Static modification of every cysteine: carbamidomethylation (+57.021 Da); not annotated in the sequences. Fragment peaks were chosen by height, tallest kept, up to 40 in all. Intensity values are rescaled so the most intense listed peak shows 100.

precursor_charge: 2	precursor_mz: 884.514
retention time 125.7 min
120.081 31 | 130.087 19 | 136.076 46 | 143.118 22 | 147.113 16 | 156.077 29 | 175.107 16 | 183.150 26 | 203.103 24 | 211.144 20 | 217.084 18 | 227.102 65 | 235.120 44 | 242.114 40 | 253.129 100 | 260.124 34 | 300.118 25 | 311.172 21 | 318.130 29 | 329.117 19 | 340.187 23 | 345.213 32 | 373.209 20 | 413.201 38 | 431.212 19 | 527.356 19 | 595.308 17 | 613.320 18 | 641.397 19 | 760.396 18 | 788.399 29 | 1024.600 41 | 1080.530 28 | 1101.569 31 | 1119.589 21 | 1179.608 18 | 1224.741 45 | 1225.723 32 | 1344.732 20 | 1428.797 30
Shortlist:
#1 SETLISIVNAVNPVAIK (99%)
Formula: C79H138N20O25
Monoisotopic mass: 1767.0142 Da
Share of listed intensity explained: 28%
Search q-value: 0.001
Measured neutral mass: 1767.013 Da
Explained peaks:
120.081 31 "?" | 130.087 19 "y1-NH3" | 136.076 46 "?" | 143.118 22 "?" | 147.113 16 "y1" | 156.077 29 "?" | 175.107 16 "?" | 183.150 26 "?" | 203.103 24 "?" | 211.144 20 "?" | 217.084 18 "b2" | 227.102 65 "?" | 235.120 44 "?" | 242.114 40 "?" | 253.129 100 "?" | 260.124 34 "?" | 300.118 25 "b3-H2O" | 311.172 21 "VNP internal" | 318.130 29 "b3" | 329.117 19 "?" | 340.187 23 "?" | 345.213 32 "?" | 373.209 20 "?" | 413.201 38 "b4-H2O" | 431.212 19 "b4" | 527.356 19 "y5" | 595.308 17 "?" | 613.320 18 "b6-H2O" | 641.397 19 "y6" | 760.396 18 "?" | 788.399 29 "?" | 1024.600 41 "y10" | 1080.530 28 "?" | 1101.569 31 "?" | 1119.589 21 "?" | 1179.608 18 "?" | 1224.741 45 "y12" | 1225.723 32 "?" | 1344.732 20 "?" | 1428.797 30 "?"

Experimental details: Digestion: trypsin. The peptide ions were fragmented by HCD.